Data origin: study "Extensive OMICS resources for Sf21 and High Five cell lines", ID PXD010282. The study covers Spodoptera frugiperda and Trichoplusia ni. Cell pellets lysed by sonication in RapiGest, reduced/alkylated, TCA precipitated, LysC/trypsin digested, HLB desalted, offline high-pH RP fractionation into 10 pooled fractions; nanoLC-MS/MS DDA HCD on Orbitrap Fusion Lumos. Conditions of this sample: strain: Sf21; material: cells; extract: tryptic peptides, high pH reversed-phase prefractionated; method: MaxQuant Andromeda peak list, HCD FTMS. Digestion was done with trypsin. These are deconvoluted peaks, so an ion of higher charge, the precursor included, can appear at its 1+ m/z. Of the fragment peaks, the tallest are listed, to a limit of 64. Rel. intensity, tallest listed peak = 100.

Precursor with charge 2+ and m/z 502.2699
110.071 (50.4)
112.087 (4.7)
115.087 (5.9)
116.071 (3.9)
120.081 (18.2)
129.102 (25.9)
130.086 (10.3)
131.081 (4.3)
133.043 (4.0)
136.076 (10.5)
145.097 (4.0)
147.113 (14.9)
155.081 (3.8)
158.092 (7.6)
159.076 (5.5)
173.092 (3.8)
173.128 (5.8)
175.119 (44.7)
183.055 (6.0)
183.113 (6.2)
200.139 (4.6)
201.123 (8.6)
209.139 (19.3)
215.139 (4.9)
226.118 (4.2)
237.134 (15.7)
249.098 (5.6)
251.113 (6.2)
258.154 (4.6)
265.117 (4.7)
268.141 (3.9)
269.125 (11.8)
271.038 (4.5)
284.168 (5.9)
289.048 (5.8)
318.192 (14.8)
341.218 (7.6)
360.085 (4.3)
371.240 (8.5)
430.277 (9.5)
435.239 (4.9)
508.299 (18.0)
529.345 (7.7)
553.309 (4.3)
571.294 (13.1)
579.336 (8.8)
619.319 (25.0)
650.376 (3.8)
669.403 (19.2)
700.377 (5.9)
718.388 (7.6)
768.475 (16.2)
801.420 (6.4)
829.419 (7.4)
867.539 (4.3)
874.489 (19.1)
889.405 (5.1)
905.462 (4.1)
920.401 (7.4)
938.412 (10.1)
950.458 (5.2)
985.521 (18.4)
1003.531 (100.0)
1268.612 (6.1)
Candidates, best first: {"ERVPAFER": "99%"}
PTMs: none | Molecular formula: C44H70N14O13 | Cleavages seen: 6 of 7 | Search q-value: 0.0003 | Residues the ladder does not order: P4-A5
Fragment annotation:
112.09 → Imm-R-NH3
120.08 → Imm-F
158.09 → y1-NH3
175.12 → y1
258.15 → a2
268.14 → b2-H2O
269.13 → b2-NH3
553.31 → b5
619.32 → y5
700.38 → b6
718.39 → y6
801.42 → a7
829.42 → b7
874.49 → y7
1003.53 → precursor